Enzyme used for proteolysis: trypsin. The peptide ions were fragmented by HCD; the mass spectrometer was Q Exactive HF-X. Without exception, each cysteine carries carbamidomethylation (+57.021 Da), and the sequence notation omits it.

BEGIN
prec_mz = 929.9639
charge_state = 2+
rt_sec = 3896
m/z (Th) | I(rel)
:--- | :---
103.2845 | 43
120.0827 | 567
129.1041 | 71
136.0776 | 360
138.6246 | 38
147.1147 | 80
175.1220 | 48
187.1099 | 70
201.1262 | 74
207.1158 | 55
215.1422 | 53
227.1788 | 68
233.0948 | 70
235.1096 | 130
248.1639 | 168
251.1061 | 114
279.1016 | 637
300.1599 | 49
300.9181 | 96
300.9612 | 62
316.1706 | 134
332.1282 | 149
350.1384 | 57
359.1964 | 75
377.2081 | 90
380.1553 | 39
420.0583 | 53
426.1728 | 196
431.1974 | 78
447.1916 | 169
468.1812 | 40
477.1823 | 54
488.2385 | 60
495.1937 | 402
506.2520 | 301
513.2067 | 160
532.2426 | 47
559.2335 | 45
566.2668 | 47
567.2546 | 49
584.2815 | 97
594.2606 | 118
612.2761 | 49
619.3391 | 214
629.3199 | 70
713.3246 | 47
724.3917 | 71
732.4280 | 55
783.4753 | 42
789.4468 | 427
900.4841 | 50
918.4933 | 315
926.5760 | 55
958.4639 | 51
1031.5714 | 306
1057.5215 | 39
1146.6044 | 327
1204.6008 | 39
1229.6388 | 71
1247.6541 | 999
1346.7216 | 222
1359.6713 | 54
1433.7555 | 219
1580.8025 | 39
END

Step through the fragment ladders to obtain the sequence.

Converting the precursor at m/z 929.9639 (2+) to neutral mass gives 1857.913 Da.

y ladder, starting at 19.018 for water plus a proton, read from the C-terminus:
y1 147.1147: +128.0969 = K
y2 248.1639: +101.0492 = T
y3 377.2081: +129.0442 = E
y4 506.2520: +129.0439 = E
y5 619.3391: +113.0871 = L/I
y6 732.4280: +113.0889 = L/I
y7 789.4468: +57.0188 = G
y8 918.4933: +129.0465 = E
y9 1031.5714: +113.0781 = L/I
y10 1146.6044: +115.0330 = D
y11 1247.6541: +101.0497 = T
y12 1346.7216: +99.0675 = V
y13 1433.7555: +87.0339 = S
MH+ exceeds the last y ion by 425.17, corresponding to an unresolved gap

Beginning at a proton (1.007), read the b ions from the N-terminus:
b2 279.1016: +278.0943 = a gap that fits D + Y, or F + M, or M + M(+15.99) (order open)
b3 426.1728: +147.0712 = F
b4 513.2067: +87.0339 = S
b5 612.2761: +99.0694 = V
b6 713.3246: +101.0485 = T

What the steps support is (278.0943 Da)FSVTDLEGLLEETK; they leave the rest open. L = Leu or Ile.

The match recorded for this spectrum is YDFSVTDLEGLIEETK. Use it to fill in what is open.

The gap of 278.0943 is YD, calculated 278.090.
Peptide mass: 1857.888 Da (calculated).

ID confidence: confident
Fragment assignments: imm. F 120.0827 | y1-H2O 129.1041 | imm. Y 136.0776 | y1 147.1147 | internal SV 187.1099 | internal VT 201.1262 | internal FS-CO 207.1158 | internal LI 227.1788 | internal FS 235.1096 | y2 248.1639 | a2 251.1061 | b2 279.1016 | internal LEG 300.1599 | internal DFS-H2O 332.1282 | internal DFS 350.1384 | y3-H2O 359.1964 | y3 377.2081 | b3 426.1728 | y4-H2O 488.2385 | b4-H2O 495.1937 | y4 506.2520 | b4 513.2067 | a5 584.2815 | b5-H2O 594.2606 | b5 612.2761 | y5 619.3391 | b6 713.3246 | y6 732.4280 | y7 789.4468 | y8-H2O 900.4841 | y8 918.4933 | y9 1031.5714 | y10 1146.6044 | y11-H2O 1229.6388 | y11 1247.6541 | y12 1346.7216 | y13 1433.7555